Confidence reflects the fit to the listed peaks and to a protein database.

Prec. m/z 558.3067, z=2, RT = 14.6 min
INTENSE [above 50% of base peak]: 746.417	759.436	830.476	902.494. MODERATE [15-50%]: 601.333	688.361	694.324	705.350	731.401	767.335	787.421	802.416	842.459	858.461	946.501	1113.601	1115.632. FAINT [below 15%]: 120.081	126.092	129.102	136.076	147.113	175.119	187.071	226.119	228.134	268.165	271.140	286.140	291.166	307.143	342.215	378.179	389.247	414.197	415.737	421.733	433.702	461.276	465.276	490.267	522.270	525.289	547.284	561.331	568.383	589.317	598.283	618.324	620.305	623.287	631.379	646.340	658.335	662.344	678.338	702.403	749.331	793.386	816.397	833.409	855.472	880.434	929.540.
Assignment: DAVVEELKGR
How sure: fairly confident, 90%
Monoisotopic mass: 1114.5982 Da; Backbone bonds with an ion: 4 of 9; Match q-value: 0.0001; Protein match: 4-hydroxy-tetrahydrodipicolinate reductase (CHLRE_14g627850v5, A0A2K3CYH1); Protein positions: 92-101; Species: Chlamydomonas reinhardtii; Measured neutral mass: 1114.599 Da; Residues the ladder does not order: D1-A2, E5-G9
Fragment annotation: y1 (175.119); b2 (187.071); b3 (286.140); y7 2+ (415.737); y8 2+ (465.276); y6 (731.401); y7 (830.476); y8 (929.540)
Probably mixed in: AAEKFM(+15.99)VIGSGSATC(+57.02)K (3+), giving y1 (147.113); y2 (307.143); b5 (547.284); y6 (623.287); b6 (694.324); y8 (767.335)

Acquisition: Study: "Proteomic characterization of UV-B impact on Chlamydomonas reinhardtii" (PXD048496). The sample comes from Chlamydomonas reinhardtii. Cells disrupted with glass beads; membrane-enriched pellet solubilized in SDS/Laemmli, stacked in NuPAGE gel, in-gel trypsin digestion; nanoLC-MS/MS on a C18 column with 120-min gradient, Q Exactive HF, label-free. Experimental condition: material: cells, membrane-enriched pellet; treatment: control (UV-B blocked); time: 16 h; medium: High Salt Medium. Digested with trypsin. The measurements were made on Q Exactive HF.